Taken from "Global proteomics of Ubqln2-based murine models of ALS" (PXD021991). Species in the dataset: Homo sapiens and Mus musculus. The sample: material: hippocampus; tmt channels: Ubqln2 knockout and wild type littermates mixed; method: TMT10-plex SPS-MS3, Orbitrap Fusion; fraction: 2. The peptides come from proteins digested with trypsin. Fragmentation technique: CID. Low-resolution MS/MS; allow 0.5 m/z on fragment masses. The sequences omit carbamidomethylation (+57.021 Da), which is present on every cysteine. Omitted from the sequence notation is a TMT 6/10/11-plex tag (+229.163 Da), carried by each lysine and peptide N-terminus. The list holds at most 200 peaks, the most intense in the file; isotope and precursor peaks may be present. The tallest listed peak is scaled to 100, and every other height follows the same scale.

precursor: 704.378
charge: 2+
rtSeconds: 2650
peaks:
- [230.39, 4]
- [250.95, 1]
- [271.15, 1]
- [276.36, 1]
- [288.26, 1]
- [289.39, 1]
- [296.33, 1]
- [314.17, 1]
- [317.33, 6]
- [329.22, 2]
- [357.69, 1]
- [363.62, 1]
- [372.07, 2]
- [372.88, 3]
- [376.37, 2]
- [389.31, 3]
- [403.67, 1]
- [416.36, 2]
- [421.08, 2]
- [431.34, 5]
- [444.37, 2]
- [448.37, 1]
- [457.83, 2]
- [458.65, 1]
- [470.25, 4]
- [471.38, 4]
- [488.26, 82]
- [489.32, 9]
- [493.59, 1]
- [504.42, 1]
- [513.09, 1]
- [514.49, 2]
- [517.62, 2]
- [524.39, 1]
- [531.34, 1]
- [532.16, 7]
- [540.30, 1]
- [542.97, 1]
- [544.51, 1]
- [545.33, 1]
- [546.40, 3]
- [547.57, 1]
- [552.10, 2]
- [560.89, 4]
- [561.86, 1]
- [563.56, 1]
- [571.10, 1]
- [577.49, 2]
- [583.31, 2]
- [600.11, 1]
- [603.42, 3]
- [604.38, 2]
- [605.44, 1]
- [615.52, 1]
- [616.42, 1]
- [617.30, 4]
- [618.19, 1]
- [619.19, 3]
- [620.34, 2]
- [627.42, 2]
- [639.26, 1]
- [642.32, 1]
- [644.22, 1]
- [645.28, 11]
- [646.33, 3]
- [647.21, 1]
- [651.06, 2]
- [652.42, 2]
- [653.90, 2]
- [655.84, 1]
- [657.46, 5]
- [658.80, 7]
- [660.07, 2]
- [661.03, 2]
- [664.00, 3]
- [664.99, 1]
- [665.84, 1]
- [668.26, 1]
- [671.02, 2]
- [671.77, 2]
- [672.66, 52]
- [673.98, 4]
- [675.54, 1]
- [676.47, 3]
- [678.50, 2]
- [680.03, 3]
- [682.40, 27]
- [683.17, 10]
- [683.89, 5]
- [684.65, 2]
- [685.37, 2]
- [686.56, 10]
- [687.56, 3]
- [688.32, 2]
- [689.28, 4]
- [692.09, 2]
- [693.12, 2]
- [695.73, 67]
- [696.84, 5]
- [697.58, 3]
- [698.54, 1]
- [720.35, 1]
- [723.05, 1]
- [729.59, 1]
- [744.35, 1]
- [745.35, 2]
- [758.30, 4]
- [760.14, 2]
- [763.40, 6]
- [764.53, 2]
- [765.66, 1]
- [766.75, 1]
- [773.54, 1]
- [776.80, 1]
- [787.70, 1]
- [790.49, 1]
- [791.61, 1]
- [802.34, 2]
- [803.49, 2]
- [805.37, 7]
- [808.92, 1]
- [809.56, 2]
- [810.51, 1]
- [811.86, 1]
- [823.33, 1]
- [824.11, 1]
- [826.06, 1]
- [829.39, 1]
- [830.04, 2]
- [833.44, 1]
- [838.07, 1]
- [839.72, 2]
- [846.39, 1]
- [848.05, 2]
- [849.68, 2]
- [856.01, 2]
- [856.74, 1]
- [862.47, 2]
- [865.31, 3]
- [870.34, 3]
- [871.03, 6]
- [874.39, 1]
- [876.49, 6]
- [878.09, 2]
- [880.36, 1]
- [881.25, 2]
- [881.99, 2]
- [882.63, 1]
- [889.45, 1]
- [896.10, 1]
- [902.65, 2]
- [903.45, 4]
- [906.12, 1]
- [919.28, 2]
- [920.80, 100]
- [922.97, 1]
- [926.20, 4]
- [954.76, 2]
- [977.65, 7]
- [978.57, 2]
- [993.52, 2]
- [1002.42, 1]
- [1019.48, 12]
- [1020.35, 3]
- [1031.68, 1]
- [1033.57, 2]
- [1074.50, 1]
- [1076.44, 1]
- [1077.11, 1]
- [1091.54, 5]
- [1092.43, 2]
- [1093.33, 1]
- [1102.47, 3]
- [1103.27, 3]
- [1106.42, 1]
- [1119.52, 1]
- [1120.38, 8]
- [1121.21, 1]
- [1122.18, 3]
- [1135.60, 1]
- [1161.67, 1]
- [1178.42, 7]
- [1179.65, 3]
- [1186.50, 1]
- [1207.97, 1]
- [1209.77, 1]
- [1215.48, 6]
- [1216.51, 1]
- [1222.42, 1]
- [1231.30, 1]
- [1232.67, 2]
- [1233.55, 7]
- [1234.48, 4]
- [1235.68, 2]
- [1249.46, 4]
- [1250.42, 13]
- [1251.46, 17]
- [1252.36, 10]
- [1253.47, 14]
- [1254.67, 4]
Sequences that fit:
#1 SNTLCDVTLR	near certain, 99%
Modifications: only the fixed ones | Calculated monoisotopic mass: 1406.7391 Da | Intensity explained: 32% | Backbone bonds with an ion: 9 of 9 | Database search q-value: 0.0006 | Observed mass: 1406.741 Da
Peak annotations: 488.26 [y4], 695.73 [prec-H2O++], 1019.48 [b7], 645.28 [b4], 489.32 [y4 isotope], 1120.38 [b8], 805.37 [b5], 1233.55 [b9], 532.16 [b3], 876.49 [y7], 763.40 [y6], 431.34 [b2], 1091.54 [y9], 903.45 [b6-NH3], 470.25 [y4-H2O], 617.30 [a4], 1234.48 [b9 isotope], 389.31 [y3], 1102.47 [b8-H2O], 603.42 [y5], 1020.35 [b7 isotope], 646.33 [b4 isotope], 627.42 [b4-H2O], 1092.43 [y9 isotope], 764.53 [y6 isotope], 1121.21 [b8 isotope]